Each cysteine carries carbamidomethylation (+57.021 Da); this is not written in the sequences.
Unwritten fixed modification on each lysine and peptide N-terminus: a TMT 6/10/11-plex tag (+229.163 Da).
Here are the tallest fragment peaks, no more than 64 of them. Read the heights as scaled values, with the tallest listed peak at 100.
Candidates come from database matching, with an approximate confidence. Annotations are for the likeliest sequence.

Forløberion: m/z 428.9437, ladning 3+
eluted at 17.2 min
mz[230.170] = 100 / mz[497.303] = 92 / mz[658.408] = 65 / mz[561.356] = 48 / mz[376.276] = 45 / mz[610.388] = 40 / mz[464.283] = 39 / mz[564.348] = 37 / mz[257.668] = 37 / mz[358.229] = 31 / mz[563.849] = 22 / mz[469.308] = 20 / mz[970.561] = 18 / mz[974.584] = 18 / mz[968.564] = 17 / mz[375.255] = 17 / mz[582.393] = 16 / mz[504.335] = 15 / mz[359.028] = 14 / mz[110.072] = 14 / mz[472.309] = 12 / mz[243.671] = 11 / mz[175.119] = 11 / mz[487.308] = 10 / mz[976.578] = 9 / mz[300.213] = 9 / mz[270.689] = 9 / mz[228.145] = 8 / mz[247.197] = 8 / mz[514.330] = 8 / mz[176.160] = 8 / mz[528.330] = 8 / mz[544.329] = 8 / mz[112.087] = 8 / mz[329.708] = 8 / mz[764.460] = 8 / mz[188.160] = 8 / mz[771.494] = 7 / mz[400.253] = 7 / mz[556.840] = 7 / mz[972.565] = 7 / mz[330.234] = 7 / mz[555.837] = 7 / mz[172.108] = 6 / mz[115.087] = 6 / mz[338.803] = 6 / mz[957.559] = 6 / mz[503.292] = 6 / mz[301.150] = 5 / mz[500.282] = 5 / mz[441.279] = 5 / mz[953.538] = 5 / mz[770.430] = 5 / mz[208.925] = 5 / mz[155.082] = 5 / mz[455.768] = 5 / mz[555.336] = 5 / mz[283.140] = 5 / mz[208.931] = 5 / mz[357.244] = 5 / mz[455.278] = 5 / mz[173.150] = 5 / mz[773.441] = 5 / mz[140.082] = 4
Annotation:
376.28  y1
504.34  y2
561.36  y3
658.41  y4
329.71  y4++
771.49  y5
358.23  b1
514.33  b2
257.67  b2++
455.28  b6++
487.31  y2-NH3
544.33  y3-NH3
497.30  b2-NH3
610.39  b3-NH3
764.46  b5-NH3
330.23  a1
155.08  internal-PG
283.14  internal-PGQ
112.09  immonium R-NH3
230.17  cleaved tag
Proposed peptide: QRLPGQK
Confidence: 99%
Other candidates: n/a
Modified residues: only the fixed ones; Molecular formula: C51[13C]8H103N15[15N]2O14; Monoisotopic mass: 1283.8079 Da; Intensity explained: 55%; Backbone bonds with an ion: 6 of 6; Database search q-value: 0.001; Species: Homo sapiens; Measured neutral mass: 1283.809 Da; Residues whose order the peaks leave open: none

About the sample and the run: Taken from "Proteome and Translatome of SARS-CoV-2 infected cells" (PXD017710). Organism(s): Homo sapiens. Conditions of this sample: run type: fraction series; material: cells; fraction: 7. Digestion was done with trypsin. Instrument and fragmentation method: Q Exactive HF, HCD.